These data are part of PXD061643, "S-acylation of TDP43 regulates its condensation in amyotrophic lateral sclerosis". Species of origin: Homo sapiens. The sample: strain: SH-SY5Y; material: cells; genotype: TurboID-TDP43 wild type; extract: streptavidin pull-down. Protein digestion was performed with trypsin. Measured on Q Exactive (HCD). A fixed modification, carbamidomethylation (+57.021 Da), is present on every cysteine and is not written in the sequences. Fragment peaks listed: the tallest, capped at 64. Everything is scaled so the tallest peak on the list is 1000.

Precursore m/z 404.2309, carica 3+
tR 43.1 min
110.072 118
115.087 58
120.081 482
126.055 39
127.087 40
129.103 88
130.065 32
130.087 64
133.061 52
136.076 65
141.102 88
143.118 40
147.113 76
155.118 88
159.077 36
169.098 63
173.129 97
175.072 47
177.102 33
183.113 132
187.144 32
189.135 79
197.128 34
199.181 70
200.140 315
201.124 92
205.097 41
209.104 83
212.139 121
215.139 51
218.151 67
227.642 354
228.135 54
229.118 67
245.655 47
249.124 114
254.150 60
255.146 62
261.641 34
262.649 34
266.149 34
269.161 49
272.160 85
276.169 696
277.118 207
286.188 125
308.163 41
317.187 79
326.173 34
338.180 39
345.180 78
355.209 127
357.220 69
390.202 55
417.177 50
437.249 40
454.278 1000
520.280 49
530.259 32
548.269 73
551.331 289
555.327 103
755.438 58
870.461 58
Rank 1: NLLDSLTVHAK
Confidence: confident, 99%
Other contenders: nothing close
Modified residues: none | Chemical formula: C53H91N15O17 | Calculated monoisotopic mass: 1209.6717 Da | Cleavages seen: 8 of 10 | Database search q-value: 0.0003 | From protein: Mediator of RNA polymerase II transcription subunit 23 (MED23, Q9ULK4) | Position in protein: 526-536 | Species: Homo sapiens | Precursor neutral mass: 1209.671 Da
Annotated peaks: Imm-H 110.072, y1-H2O 129.103, y1-NH3 130.087, y1 147.113, a2 200.140, y2-NH3 201.124, y2 218.151, y4^2+ 227.642, b2 228.135, y5-H2O^2+ 269.161, y3-NH3 338.180, y3 355.209, y4-NH3 437.249, y4 454.278, y5 555.327, y7 755.438, y8 870.461